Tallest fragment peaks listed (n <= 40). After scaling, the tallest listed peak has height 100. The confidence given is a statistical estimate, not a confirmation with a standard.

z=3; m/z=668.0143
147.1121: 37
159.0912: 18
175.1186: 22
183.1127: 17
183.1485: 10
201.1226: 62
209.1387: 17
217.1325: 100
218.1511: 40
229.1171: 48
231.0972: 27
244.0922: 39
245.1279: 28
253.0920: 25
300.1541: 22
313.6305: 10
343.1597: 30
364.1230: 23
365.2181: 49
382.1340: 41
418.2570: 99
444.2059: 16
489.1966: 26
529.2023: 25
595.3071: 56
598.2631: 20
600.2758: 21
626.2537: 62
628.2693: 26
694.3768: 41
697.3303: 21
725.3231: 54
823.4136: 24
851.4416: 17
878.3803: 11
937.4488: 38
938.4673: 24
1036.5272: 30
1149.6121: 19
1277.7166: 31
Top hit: PFEDHVKLVNEVTEFAK
Conf.: firm, 99%
Elemental formula: C92H140N22O28; Theoretical neutral mass: 2001.0207 Da; Explained intensity: 78%; Backbone bonds with an ion: 13 of 16; Taxon: Homo sapiens; Precursor neutral mass: 2001.021 Da
Annotated peaks:
- 147.11: y1
- 218.15: y2
- 365.22: y3
- 183.11: y3++
- 595.31: y5
- 694.38: y6
- 823.41: y7
- 937.45: y8
- 1036.53: y9
- 1149.61: y10
- 1277.72: y11
- 245.13: b2
- 489.20: b4
- 626.25: b5
- 313.63: b5++
- 725.32: b6
- 201.12: y2-NH3
- 217.13: a2
- 598.26: a5
- 697.33: a6
- 229.12: internal-EV
- 231.10: internal-TE
- 244.09: internal-NE
- 253.09: internal-DH
- 343.16: internal-VNE
- 364.12: internal-EDH-H2O
- 382.13: internal-EDH
- 444.21: internal-NEVT
- 529.20: internal-FEDH

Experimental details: Source species: Homo sapiens. Recorded for this sample: material: colon mucosa biopsy (sigmoid); clinical group: ulcerative colitis (non-inflamed tissue); method: nanoLC C18, Q Exactive Plus, positive DDA, label-free. Ions fragmented via HCD.